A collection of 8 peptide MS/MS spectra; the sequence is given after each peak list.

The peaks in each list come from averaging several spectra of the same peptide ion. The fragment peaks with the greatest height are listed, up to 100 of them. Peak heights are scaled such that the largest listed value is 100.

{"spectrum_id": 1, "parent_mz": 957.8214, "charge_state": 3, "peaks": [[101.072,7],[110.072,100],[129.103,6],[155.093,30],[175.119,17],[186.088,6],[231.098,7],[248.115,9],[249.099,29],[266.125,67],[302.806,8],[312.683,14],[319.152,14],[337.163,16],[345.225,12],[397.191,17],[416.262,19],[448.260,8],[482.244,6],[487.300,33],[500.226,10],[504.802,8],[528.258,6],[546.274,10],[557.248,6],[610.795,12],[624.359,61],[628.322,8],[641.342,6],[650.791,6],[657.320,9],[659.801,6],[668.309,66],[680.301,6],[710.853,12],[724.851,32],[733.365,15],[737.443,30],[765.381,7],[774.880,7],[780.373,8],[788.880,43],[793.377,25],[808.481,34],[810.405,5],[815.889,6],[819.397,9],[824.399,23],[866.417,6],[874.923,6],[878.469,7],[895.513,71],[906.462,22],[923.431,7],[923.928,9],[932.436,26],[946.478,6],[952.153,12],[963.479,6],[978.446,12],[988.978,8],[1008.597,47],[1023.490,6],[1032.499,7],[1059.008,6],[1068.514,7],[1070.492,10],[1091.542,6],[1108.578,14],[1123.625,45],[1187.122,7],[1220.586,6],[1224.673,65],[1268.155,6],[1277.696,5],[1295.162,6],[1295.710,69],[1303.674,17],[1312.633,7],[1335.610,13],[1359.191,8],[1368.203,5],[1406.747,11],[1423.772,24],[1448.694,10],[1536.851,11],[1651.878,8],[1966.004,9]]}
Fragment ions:
175.119	y1
345.225	y3
416.262	y4
487.300	y5
624.359	y6
312.683	y6++
737.443	y7
808.481	y8
895.513	y9
448.260	y9++
1008.597	y10
504.802	y10++
1123.625	y11
1224.673	y12
1295.710	y13
1423.772	y14
1536.851	y15
1651.878	y16
1966.004	y19
1108.578	y21++
1268.155	y24++
1303.674	y25++
266.125	b2
337.163	b3
500.226	b4
557.248	b5
793.377	b7
397.191	b7++
906.462	b8
963.479	b9
482.244	b9++
1091.542	b10
546.274	b10++
1220.586	b11
610.795	b11++
1335.610	b12
668.309	b12++
1448.694	b13
724.851	b13++
788.880	b14++
824.399	b15++
874.923	b16++
932.436	b17++
988.978	b18++
1032.499	b19++
1277.696	y13-H2O
1406.747	y14-NH3
1295.162	y25-NH3++
1359.191	y26-NH3++
248.115	b2-H2O
249.099	b2-NH3
319.152	b3-H2O
659.801	b12-NH3++
780.373	b14-NH3++
815.889	b15-NH3++
866.417	b16-NH3++
923.431	b17-H2O++
923.928	b17-NH3++
1023.490	b19-H2O++
1059.008	b20-H2O++
765.381	a7
878.469	a8
952.153	prec-NH3+++
186.088	GQ internal
101.072	imm. Q
110.072	imm. H
Candidate: HQAYGVHLGQEDLQATDLSAIHAAGLR, 99%

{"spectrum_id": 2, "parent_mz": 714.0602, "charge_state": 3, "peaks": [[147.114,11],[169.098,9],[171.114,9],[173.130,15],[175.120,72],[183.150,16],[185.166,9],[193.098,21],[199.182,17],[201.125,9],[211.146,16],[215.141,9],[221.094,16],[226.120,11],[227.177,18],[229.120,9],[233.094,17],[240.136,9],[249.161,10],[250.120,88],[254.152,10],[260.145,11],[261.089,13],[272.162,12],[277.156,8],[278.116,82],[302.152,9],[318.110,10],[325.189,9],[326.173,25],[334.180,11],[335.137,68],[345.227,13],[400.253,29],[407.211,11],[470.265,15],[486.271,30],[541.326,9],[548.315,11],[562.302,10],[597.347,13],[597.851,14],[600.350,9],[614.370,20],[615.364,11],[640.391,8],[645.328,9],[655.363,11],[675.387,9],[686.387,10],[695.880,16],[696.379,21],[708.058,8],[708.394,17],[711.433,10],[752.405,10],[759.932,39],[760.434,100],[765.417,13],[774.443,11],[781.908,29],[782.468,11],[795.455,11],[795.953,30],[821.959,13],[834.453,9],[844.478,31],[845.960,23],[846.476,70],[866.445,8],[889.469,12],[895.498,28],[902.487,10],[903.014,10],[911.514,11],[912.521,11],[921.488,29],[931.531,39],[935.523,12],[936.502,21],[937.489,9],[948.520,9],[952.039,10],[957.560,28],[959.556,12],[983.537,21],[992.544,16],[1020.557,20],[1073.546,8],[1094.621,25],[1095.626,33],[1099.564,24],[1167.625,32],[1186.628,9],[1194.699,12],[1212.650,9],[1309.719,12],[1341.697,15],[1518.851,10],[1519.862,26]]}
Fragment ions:
175.120	y1
400.253	y7++
695.880	y12++
221.094	b2
334.180	b3
936.502	b8
1099.564	b9
1212.650	b10
1341.697	b11
983.537	b17++
541.326	y4-NH3
640.391	y5-NH3
711.433	y6-NH3
782.468	y7-NH3
911.514	y8-NH3
765.417	y13-NH3++
821.959	y14-NH3++
895.498	y15-NH3++
952.039	y16-NH3++
193.098	a2
708.058	prec-H2O+++
708.394	prec-NH3+++
696.379	y12++ isotope
912.521	y8-NH3 isotope
Candidate: GYIFLRGEYIEAAVNLRR, 90%

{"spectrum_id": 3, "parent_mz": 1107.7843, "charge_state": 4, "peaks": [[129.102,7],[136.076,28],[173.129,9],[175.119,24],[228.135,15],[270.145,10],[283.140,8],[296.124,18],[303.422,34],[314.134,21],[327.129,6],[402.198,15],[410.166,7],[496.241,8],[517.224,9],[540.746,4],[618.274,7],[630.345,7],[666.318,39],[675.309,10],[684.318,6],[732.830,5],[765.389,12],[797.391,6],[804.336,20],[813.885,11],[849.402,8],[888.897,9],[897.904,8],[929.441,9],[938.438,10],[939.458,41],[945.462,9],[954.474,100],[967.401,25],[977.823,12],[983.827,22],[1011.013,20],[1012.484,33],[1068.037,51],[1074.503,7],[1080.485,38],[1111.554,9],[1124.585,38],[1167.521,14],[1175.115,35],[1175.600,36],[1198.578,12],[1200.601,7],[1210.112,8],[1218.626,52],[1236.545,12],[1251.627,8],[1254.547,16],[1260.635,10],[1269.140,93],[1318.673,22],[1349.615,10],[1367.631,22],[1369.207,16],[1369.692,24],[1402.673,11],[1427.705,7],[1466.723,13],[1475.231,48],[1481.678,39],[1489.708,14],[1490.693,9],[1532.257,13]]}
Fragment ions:
175.119	y1
666.318	y6
765.389	y7
402.198	b4
517.224	b5
618.274	b6
804.336	b8
967.401	b9
1080.485	b10
540.746	b10++
1167.521	b11
1254.547	b12
1367.631	b13
684.318	b13++
283.140	b3-H2O
1236.545	b12-H2O
1349.615	b13-H2O
732.830	b14-H2O++
296.124	PDT-H2O internal
314.134	PDT internal
136.076	imm. Y
Candidate: GKDTDTGEYISSIN(deam)PDTVTSTLN(deam)IPIAHSGFSVGWVGTFADR, 90%

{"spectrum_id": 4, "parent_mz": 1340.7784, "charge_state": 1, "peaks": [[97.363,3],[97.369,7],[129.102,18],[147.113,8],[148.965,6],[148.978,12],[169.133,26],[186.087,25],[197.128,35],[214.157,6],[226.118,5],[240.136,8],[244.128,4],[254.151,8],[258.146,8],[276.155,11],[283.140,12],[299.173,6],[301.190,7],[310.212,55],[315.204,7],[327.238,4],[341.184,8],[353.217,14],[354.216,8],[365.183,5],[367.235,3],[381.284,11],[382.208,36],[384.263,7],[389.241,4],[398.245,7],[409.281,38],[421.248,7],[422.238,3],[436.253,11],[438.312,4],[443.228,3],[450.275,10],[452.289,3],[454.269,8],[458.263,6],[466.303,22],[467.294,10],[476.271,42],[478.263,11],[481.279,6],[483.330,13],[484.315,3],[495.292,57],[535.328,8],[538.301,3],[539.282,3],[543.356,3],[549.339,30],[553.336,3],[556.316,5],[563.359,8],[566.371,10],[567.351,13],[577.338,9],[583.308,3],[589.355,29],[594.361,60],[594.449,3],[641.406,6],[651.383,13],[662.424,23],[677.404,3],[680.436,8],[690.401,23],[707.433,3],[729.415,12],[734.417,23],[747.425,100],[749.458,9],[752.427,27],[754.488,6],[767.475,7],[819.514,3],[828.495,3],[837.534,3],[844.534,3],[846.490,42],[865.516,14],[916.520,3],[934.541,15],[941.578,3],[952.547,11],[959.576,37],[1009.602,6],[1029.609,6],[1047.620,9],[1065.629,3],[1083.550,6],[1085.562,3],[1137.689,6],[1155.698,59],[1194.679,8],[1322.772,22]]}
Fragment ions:
147.113	y1
276.155	y2
389.241	y3
476.271	y4
589.355	y5
690.401	y6
747.425	y7
846.490	y8
959.576	y9
1155.698	y11
186.087	b2
283.140	b3
382.208	b4
495.292	b5
594.361	b6
651.383	b7
752.427	b8
865.516	b9
952.547	b10
1065.629	b11
1194.679	b12
129.102	y1-H2O
258.146	y2-H2O
458.263	y4-H2O
729.415	y7-H2O
1137.689	y11-H2O
577.338	b6-NH3
734.417	b8-H2O
934.541	b10-H2O
1047.620	b11-H2O
354.216	a4
467.294	a5
566.371	a6
1322.772	prec-H2O
169.133	PV-CO internal
197.128	PV internal
226.118	QP internal
310.212	PVL internal
409.281	PVLV internal
466.303	PVLVG internal
567.351	PVLVGT internal
Candidate: GQPVLVGTISIEK, 99%

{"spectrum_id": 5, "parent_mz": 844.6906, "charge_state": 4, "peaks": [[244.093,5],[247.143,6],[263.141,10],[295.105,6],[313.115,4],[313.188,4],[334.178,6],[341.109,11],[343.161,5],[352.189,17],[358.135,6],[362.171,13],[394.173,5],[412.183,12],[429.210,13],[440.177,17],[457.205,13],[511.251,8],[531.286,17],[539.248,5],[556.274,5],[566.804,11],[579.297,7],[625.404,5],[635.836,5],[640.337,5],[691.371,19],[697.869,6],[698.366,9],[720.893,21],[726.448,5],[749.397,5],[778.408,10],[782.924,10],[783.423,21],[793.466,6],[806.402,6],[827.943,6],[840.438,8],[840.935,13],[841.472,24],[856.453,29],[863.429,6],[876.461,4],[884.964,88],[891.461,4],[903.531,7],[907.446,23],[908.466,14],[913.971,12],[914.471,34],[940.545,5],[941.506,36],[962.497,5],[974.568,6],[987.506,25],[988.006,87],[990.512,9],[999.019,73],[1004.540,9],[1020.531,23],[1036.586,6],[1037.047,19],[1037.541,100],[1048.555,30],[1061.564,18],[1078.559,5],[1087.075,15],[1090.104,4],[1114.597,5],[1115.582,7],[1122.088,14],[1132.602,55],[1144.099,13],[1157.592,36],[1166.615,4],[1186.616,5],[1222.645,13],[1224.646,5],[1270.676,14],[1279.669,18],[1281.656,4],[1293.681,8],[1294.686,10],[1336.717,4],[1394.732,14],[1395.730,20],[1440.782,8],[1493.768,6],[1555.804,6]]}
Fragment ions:
691.371	y5
806.402	y6
907.446	y7
1020.531	y8
1157.592	y9
579.297	y9++
1270.676	y10
635.836	y10++
1440.782	y12
720.893	y12++
1555.804	y13
778.408	y13++
827.943	y14++
856.453	y15++
884.964	y16++
941.506	y17++
999.019	y18++
1048.555	y19++
1122.088	y20++
990.512	y18-NH3++
1115.582	b11-H2O
988.006	b20-H2O++
840.438	prec-NH3++++
247.143	FV internal
343.161	DLGG internal
362.171	FVD internal
Candidate: GIVKN(deam)LTDYGAFVDLGGVDGLLHITDMAWKR, 99%

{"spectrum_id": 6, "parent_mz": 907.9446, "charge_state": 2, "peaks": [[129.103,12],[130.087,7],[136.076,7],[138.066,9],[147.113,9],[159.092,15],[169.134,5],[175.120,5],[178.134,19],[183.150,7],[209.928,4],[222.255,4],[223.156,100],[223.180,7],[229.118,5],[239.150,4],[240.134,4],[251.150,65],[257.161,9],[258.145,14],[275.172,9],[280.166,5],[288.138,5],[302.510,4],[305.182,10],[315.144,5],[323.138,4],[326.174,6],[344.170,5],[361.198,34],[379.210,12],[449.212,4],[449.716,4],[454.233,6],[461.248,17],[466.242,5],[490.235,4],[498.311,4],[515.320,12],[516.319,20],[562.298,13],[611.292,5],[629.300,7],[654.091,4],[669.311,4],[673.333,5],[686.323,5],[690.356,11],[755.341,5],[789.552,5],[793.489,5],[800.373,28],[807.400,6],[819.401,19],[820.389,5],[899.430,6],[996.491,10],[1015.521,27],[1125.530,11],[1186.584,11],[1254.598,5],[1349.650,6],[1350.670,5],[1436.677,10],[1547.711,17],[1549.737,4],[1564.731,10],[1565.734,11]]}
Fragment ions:
147.113	y1
275.172	y2
461.248	y3
562.298	y4
690.356	y5
819.401	y6
1015.521	y8
1186.584	y10
1349.650	y11
1436.677	y12
1564.731	y13
251.150	b2
379.210	b3
466.242	b4
629.300	b5
686.323	b6
800.373	b7
449.212	b8++
996.491	b9
1125.530	b10
129.103	y1-H2O
130.087	y1-NH3
257.161	y2-H2O
258.145	y2-NH3
673.333	y5-NH3
1547.711	y13-NH3
361.198	b3-H2O
611.292	b5-H2O
490.235	b9-NH3++
223.156	a2
899.430	prec-NH3++
229.118	VE internal
288.138	TW internal
315.144	WQ internal
326.174	PVE internal
454.233	PVEQ internal
136.076	imm. Y
159.092	imm. W
449.716	b8++ isotope
1350.670	y11 isotope
1565.734	y13 isotope
Candidate: HIQSYGNPVEQTWQK, 99%

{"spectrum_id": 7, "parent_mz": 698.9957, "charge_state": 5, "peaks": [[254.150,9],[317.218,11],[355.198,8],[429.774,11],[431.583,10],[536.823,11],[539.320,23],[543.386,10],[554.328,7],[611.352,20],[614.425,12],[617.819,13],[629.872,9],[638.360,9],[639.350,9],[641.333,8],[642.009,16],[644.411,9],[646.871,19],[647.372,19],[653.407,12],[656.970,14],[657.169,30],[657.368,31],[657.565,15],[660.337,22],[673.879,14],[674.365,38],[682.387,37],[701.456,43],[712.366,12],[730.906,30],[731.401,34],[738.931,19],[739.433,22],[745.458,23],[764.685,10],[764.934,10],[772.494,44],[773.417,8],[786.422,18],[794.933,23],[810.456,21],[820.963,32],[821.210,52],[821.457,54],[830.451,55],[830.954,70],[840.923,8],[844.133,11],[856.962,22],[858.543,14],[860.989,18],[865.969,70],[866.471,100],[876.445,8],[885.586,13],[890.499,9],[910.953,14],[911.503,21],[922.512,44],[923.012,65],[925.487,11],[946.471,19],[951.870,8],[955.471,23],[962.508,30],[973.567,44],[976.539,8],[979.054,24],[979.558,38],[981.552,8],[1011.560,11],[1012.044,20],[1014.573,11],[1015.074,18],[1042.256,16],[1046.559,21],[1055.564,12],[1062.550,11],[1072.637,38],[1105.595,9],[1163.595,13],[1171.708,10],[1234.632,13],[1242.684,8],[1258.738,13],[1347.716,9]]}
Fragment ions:
810.456	y6
925.487	y7
1062.550	y8
1163.595	y9
1234.632	y10
617.819	y10++
1347.716	y11
674.365	y11++
730.906	y12++
794.933	y13++
830.451	y14++
865.969	y15++
922.512	y16++
979.054	y17++
1014.573	y18++
1242.684	y24++
890.499	y26+++
951.870	y28+++
1042.256	y31+++
1072.637	b24++
786.422	y13-NH3++
821.457	y14-H2O++
856.962	y15-H2O++
254.150	PVG internal
355.198	PVGT internal
539.320	PVGTLA internal
731.401	y12++ isotope
830.954	y14++ isotope
866.471	y15++ isotope
923.012	y16++ isotope
979.558	y17++ isotope
1015.074	y18++ isotope
Candidate: GIPVGTLAIGKAGAAN(deam)AALLAAQILATHDKELHQR, 99%

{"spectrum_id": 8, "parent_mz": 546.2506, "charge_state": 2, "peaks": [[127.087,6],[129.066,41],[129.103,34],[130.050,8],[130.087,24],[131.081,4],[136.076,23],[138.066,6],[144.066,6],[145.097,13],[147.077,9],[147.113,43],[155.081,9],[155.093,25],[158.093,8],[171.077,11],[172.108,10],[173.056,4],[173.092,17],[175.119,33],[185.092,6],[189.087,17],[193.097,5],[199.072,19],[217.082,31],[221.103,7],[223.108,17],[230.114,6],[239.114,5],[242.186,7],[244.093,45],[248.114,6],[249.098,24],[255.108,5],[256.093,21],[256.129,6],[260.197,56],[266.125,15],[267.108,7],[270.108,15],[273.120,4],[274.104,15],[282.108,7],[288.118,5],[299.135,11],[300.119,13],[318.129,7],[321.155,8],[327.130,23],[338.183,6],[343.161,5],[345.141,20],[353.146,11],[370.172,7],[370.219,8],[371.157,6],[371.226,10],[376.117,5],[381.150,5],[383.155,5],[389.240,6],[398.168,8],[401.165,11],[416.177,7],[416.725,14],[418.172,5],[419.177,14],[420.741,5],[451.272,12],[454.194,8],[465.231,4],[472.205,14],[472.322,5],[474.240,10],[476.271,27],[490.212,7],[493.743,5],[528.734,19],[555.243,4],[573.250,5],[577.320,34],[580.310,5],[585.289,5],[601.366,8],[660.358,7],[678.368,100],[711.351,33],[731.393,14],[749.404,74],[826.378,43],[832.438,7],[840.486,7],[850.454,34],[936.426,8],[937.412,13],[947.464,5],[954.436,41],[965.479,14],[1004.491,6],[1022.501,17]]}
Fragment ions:
175.119	y1
338.183	y2
580.310	y4
711.351	y5
826.378	y6
954.436	y7
266.125	b2
381.150	b3
158.093	y1-NH3
321.155	y2-NH3
936.426	y7-H2O
937.412	y7-NH3
248.114	b2-H2O
249.098	b2-NH3
136.076	imm. Y
Candidate: HQDMELYR, 99%

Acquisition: Sample from Escherichia coli. Which fragmentation method? HCD.